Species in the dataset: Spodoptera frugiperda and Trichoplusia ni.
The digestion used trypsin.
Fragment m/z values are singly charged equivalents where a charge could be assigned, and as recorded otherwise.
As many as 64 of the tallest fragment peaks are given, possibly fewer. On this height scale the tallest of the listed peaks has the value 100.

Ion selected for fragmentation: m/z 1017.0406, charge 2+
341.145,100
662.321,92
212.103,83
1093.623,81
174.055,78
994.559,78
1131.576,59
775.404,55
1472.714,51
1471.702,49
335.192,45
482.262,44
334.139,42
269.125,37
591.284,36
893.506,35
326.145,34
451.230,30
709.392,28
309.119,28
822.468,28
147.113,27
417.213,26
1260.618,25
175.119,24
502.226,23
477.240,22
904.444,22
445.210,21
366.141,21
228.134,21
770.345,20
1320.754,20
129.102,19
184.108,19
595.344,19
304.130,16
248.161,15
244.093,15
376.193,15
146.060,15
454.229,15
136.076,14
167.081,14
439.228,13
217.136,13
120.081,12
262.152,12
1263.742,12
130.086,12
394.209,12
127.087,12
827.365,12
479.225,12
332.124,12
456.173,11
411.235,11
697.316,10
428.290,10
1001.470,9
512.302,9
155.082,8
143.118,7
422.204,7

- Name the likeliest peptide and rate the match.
  [-17.0265]-QYGLGPNGGIVTALNLFSTK, 99%

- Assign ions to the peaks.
  y10 = 1093.623 | y9 = 994.559 | y3 = 335.192 | y4 = 482.262 | GPN internal = 269.125 | y8 = 893.506 | GPNG internal = 326.145 | y6 = 709.392 | y7 = 822.468 | y1 = 147.113 | a4 = 417.213 | b5 = 502.226 | b4 = 445.210 | GLG internal = 228.134 | b8 = 770.345 | y13 = 1320.754 | y1-H2O = 129.102 | y5 = 595.344 | a3 = 304.130 | y2 = 248.161 | Imm-Y = 136.076 | PNGGI internal = 439.228 | Imm-F = 120.081 | y12 = 1263.742 | y1-NH3 = 130.086 | b9 = 827.365 | b3 = 332.124

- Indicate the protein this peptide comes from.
  GPN-loop GTPase 1 (SFRICE_002450, A0A2H1V049, Spodoptera frugiperda), residues 555 to 574; number of other genes with the same peptide: 3.